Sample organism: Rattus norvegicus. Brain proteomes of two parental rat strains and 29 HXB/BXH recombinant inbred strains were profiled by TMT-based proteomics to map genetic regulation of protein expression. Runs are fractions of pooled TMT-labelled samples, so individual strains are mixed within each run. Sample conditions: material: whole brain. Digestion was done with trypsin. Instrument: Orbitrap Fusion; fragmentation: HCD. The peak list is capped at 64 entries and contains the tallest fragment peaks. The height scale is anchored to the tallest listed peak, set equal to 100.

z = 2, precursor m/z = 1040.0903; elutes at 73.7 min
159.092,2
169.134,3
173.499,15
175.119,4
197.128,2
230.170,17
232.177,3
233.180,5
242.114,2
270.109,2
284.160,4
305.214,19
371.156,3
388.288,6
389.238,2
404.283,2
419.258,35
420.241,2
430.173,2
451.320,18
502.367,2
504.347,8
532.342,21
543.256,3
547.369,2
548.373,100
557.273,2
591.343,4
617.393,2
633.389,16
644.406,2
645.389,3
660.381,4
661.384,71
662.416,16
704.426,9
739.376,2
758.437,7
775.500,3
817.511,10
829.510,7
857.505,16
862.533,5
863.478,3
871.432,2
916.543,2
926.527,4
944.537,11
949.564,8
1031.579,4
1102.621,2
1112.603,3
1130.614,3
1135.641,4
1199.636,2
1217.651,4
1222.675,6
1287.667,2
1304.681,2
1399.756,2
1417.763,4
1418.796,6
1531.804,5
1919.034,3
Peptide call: (tmtpro)-NLEPVSWSSLNPK(tmtpro)
Reliability: almost certain
Mods: a TMTpro tag on the N-terminus and a TMTpro tag on K13; Precursor error: +0.1 ppm; Matched intensity: 80%; Backbone bonds with an ion: 12 of 12; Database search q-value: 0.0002; Organism: Rattus norvegicus; Observed mass: 2078.166 Da; Order not fixed by the main ion series: none
Peak identities:
159.092,2 imm W
169.134,3 int. PV-CO
173.499,15 ?
175.119,4 ?
197.128,2 int. PV
230.170,17 ?
232.177,3 ?
233.180,5 ?
242.114,2 ?
270.109,2 ?
284.160,4 int. PVS
305.214,19 cleaved tag
371.156,3 ?
388.288,6 ?
389.238,2 ?
404.283,2 ?
419.258,35 b(1)+
420.241,2 ?
430.173,2 ?
451.320,18 y(1)+
502.367,2 ?
504.347,8 a(2)+
532.342,21 b(2)+
543.256,3 ?
547.369,2 ?
548.373,100 y(2)+
557.273,2 int. PVSWS
591.343,4 ?
617.393,2 ?
633.389,16 a(3)+
644.406,2 y(3)-H2O+
645.389,3 y(3)-NH3+
660.381,4 ?
661.384,71 b(3)+
662.416,16 y(3)+
704.426,9 ?
739.376,2 ?
758.437,7 b(4)+
775.500,3 y(4)+
817.511,10 ?
829.510,7 a(5)+
857.505,16 b(5)+
862.533,5 y(5)+
863.478,3 ?
871.432,2 ?
916.543,2 a(6)+
926.527,4 b(6)-H2O+
944.537,11 b(6)+
949.564,8 y(6)+
1031.579,4 parent-NH3++
1102.621,2 a(7)+
1112.603,3 b(7)-H2O+
1130.614,3 b(7)+
1135.641,4 y(7)+
1199.636,2 b(8)-H2O+
1217.651,4 b(8)+
1222.675,6 y(8)+
1287.667,2 ?
1304.681,2 b(9)+
1399.756,2 b(10)-H2O+
1417.763,4 b(10)+
1418.796,6 y(10)+
1531.804,5 b(11)+
1919.034,3 ?